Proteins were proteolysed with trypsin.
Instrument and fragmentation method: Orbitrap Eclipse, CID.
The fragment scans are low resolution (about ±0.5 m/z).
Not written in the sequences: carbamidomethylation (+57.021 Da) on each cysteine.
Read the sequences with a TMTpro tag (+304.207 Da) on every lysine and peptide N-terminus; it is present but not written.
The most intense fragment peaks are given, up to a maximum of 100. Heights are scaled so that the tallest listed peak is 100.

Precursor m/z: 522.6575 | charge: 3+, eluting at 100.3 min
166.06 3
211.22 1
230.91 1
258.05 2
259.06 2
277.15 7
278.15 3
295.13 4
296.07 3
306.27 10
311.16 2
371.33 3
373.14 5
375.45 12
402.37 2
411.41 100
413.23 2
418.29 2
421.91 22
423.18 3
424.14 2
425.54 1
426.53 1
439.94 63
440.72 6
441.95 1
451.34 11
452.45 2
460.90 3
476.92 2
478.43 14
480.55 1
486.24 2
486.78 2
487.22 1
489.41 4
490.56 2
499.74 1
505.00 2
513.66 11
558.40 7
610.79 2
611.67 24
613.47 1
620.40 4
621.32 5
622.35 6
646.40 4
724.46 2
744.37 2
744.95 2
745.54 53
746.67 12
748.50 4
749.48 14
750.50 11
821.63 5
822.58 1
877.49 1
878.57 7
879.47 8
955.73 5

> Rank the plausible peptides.
ILDVPLCK
How sure: 99%

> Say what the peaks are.
y2^2: 306.27
y4^2: 411.41
b1: 418.29
b5^2: 421.91
y1: 451.34
y1 13C: 452.45
y5^2: 460.90
b6^2: 478.43
b7^2: 558.40
b3: 646.40
b4: 745.54
b4 13C: 746.67
y4: 821.63
y4 13C: 822.58
b6: 955.73